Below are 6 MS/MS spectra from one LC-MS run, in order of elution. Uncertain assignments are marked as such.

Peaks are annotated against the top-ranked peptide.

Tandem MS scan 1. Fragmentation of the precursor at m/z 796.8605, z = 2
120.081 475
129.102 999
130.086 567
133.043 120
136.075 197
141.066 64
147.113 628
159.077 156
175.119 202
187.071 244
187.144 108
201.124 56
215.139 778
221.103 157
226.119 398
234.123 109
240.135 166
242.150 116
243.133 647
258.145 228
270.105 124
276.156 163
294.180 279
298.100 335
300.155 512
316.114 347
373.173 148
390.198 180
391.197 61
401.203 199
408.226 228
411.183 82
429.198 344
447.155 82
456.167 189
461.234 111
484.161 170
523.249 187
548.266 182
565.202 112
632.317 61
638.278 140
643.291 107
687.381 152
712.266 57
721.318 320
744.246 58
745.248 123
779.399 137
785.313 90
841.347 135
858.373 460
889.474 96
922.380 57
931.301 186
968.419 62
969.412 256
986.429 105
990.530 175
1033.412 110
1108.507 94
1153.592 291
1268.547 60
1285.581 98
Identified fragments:
imm. F 120.081
y(1)-H2O 129.102
y(1)-NH3 130.086
y(1) 147.113
a(2) 215.139
b(2) 243.133
y(2) 294.180
b(3) 300.155
internal EGE 316.114
y(3)-NH3 391.197
a(4) 401.203
y(3) 408.226
b(4)-H2O 411.183
b(4) 429.198
y(4) 523.249
y(5) 638.278
y(6)-CH4SO 721.318
y(6) 785.313
y(7)-CH4SO 858.373
y(7) 922.380
y(8)-CH4SO 986.429
y(8)-NH3 1033.412
y(11)-CH4SO 1285.581
Top candidate: IEGEIQHM[+15.9949]DDNFK selected as M+1 (secure)
Formula: C67H102N18O25S | Calculated mass: 1590.6984 Da | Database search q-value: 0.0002 | Organism: Treponema denticola | Residues whose order the peaks leave open: I1-E2, I5-Q6

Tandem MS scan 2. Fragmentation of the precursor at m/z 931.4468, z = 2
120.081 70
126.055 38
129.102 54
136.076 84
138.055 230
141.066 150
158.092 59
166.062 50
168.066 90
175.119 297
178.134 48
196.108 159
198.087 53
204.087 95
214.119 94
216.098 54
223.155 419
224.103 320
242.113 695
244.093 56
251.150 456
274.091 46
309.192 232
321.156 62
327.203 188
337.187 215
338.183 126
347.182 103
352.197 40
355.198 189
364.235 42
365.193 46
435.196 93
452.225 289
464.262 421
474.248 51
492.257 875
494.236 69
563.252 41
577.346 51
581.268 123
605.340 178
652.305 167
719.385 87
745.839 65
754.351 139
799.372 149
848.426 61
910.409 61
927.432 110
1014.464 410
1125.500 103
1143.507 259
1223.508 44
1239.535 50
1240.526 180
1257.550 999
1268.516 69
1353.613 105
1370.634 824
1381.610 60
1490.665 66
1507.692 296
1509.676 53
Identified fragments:
imm. F 120.081
imm. Y 136.076
b(2) 141.066
y(1)-NH3 158.092
y(1) 175.119
internal SQ-H2O 198.087
a(3) 214.119
internal SQ 216.098
internal LH-CO 223.155
b(3)-H2O 224.103
b(3) 242.113
internal NE 244.093
internal LH 251.150
y(2)-NH3 321.156
a(4) 327.203
b(4)-H2O 337.187
y(2) 338.183
internal TLH 352.197
b(4) 355.198
internal LHL 364.235
internal HLN 365.193
y(3)-NH3 435.196
y(3) 452.225
a(5) 464.262
b(5)-H2O 474.248
b(5) 492.257
internal HLNE 494.236
y(4)-H2O 563.252
a(6) 577.346
y(4) 581.268
b(6) 605.340
y(5) 652.305
b(7) 719.385
y(12)-NH3^2+ 745.839
y(12)^2+ 754.351
y(6) 799.372
b(8) 848.426
y(7)-NH3 910.409
y(7) 927.432
y(8) 1014.464
y(9)-H2O 1125.500
y(9) 1143.507
y(10)-H2O 1239.535
y(10)-NH3 1240.526
y(10) 1257.550
y(11)-NH3 1353.613
y(11) 1370.634
y(12)-NH3 1490.665
y(12) 1507.692
Top candidate: [+26.0157]-GGTLHLNESQFAENYR (probable)
Calculated mass: 1860.8755 Da | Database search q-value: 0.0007 | Organism: Treponema denticola | Residues whose order the peaks leave open: G1-G2

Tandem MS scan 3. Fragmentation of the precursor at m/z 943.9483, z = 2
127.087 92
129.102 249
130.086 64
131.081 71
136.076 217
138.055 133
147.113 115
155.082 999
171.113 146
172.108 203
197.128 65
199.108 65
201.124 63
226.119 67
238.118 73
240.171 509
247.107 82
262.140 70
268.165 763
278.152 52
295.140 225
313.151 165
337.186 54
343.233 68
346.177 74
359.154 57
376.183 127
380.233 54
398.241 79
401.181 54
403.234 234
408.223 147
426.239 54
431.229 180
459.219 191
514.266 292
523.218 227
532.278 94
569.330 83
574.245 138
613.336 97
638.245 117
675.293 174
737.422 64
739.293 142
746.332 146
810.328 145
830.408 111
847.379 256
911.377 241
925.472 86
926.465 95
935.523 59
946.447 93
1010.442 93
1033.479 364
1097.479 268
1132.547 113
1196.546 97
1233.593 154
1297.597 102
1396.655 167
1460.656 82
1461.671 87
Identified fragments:
y(1)-H2O 129.102
y(1)-NH3 130.086
a(2) 131.081
imm. Y 136.076
y(1) 147.113
internal APG 226.119
b(3)-H2O 238.118
y(2) 262.140
internal PGI 268.165
b(4)-H2O 295.140
b(4) 313.151
y(3)-NH3 359.154
y(3) 376.183
a(5) 398.241
b(5)-H2O 408.223
b(5) 426.239
internal PGIY 431.229
y(4)-CH4SO 459.219
y(4) 523.218
internal PGIYT 532.278
y(5)-CH4SO 574.245
y(5) 638.245
y(6)-CH4SO 675.293
y(6) 739.293
y(7)-CH4SO 746.332
y(7) 810.328
y(8)-CH4SO 847.379
y(8) 911.377
y(9)-CH4SO 946.447
y(9) 1010.442
y(10)-CH4SO 1033.479
y(10) 1097.479
y(11)-CH4SO 1132.547
y(11) 1196.546
y(12)-CH4SO 1233.593
y(12) 1297.597
y(13)-CH4SO 1396.655
y(13) 1460.656
y(13) isotope 1461.671
Top candidate: SAPGIYTVSVTATDM[+15.9949]NDK selected as M+1 (secure)
Formula: C79H128N20O31S | Calculated mass: 1884.8775 Da | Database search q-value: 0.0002 | Organism: Treponema denticola | Residues whose order the peaks leave open: S1-G4

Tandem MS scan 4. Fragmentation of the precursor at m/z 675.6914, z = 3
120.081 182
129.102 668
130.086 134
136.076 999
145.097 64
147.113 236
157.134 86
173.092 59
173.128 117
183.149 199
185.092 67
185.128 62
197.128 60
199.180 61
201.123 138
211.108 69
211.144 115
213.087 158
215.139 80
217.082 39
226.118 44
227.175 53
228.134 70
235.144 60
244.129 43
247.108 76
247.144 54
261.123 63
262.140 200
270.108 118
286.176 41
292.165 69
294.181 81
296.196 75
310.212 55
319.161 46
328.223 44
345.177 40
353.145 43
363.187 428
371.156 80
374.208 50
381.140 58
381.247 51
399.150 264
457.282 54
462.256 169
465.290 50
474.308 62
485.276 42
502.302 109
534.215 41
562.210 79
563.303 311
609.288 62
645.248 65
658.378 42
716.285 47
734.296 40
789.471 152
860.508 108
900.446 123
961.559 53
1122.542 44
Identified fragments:
y(1)-H2O 129.102
y(1)-NH3 130.086
imm. Y 136.076
y(1) 147.113
internal AI-CO 157.134
y(3)-H2O^2+ 173.092
internal TV-CO 173.128
internal PI-CO 183.149
internal PD-CO 185.092
internal AI 185.128
internal LT-H2O 197.128
internal IL-CO 199.180
internal TV 201.123
internal PI 211.144
internal PD 213.087
internal LT 215.139
internal TD 217.082
internal IL 227.175
y(2)-H2O 244.129
internal YP 261.123
y(2) 262.140
internal PDG 270.108
internal TAI 286.176
b(2) 292.165
internal ILT-H2O 310.212
internal ILT 328.223
y(3)-H2O 345.177
y(3) 363.187
internal YPI 374.208
internal PDGE 399.150
y(4) 462.256
a(4) 474.308
b(4)-NH3 485.276
b(4) 502.302
internal PDGEY 562.210
y(5) 563.303
internal PIPDGE 609.288
y(6)-H2O 658.378
y(7) 789.471
y(8) 860.508
b(8) 900.446
y(9) 961.559
Top candidate: KYPIPDGEYTAILTVTDK selected as M+1 (secure)
Formula: C93H146N20O30 | Calculated mass: 2023.0514 Da | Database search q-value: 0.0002 | Organism: Treponema denticola | Residues whose order the peaks leave open: K1-Y2, P3-I4, P5-E8

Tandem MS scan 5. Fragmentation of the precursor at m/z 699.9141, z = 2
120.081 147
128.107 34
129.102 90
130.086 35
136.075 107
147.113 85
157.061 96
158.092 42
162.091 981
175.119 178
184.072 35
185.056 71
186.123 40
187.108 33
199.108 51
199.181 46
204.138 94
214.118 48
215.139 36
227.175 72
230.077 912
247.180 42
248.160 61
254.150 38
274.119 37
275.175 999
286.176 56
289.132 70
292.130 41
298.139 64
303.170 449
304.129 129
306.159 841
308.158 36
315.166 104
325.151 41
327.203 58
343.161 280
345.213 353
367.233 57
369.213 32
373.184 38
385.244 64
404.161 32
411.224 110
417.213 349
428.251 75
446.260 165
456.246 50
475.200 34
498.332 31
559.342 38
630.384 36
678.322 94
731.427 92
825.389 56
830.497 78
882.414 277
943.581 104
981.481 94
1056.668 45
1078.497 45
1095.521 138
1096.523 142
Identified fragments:
y(1)-H2O 129.102
y(1)-NH3 130.086
y(1) 147.113
b(2) 230.077
y(2) 248.160
internal TAI 286.176
a(3) 315.166
b(3)-H2O 325.151
y(3)-H2O 327.203
b(3) 343.161
y(3) 345.213
internal LVTA 385.244
y(4)-H2O 428.251
y(4) 446.260
b(4) 456.246
y(5) 559.342
y(6) 630.384
y(7) 731.427
y(8) 830.497
y(9) 943.581
y(10) 1056.668
Top candidate: NN[+0.9840]LILVTAITPTK (favoured); else N[+0.9840]NLILVTAITPTK (outside chance)
Organism: Treponema denticola

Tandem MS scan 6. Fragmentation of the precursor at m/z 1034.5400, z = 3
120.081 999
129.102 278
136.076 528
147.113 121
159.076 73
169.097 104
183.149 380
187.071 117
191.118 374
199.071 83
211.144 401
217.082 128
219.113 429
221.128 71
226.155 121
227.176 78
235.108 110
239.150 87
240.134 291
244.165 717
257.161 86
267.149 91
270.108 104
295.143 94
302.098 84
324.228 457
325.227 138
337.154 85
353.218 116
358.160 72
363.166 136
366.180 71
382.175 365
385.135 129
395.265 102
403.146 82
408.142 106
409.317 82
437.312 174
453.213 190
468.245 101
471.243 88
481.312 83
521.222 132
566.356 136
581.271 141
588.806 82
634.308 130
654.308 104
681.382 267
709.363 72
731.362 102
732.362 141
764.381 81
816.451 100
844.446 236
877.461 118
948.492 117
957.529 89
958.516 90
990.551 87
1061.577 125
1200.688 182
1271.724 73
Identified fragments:
imm. F 120.081
y(1)-H2O 129.102
imm. Y 136.076
y(1) 147.113
internal DA-CO 159.076
internal PA 169.097
internal PI-CO 183.149
internal DA 187.071
a(2) 191.118
internal DT-H2O 199.071
internal PI 211.144
internal DT 217.082
b(2) 219.113
y(2)-H2O 226.155
internal IL 227.176
internal YA 235.108
internal PAA 240.134
y(2) 244.165
internal QK 257.161
internal FF-CO 267.149
internal FF 295.143
internal DAD 302.098
internal PIL 324.228
internal PAAI 353.218
internal IED 358.160
internal YAQ 363.166
internal FFA 366.180
b(3) 382.175
internal APIL 395.265
internal DADT 403.146
internal EDY 408.142
internal PILI 437.312
b(4) 453.213
internal PAAID 468.245
internal LIED 471.243
internal IEDY 521.222
internal PILIE 566.356
b(5) 581.271
b(11)^2+ 588.806
internal PILIED 681.382
b(6) 709.363
b(14)^2+ 732.362
y(6) 764.381
b(8) 877.461
b(9) 948.492
y(8) 990.551
b(10) 1061.577
y(10) 1200.688
y(11) 1271.724
Top candidate: AFYAQKPAAIDADTFFAAPILIEDYIPK selected as M+2 (secure)
Formula: C149H219N31O41 | Calculated mass: 3098.6005 Da | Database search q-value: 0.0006 | Organism: Treponema denticola | Residues whose order the peaks leave open: A1-F2, P7-A8, A12-T14, F15-A17, P19-I20, E23-I26

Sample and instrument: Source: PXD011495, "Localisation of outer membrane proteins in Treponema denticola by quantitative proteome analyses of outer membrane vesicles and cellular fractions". Organism of origin: Treponema denticola ATCC 35405. Conditions of this sample: strain: ATCC 35405. The protease used was trypsin. The experiment used Q Exactive as its mass spectrometer.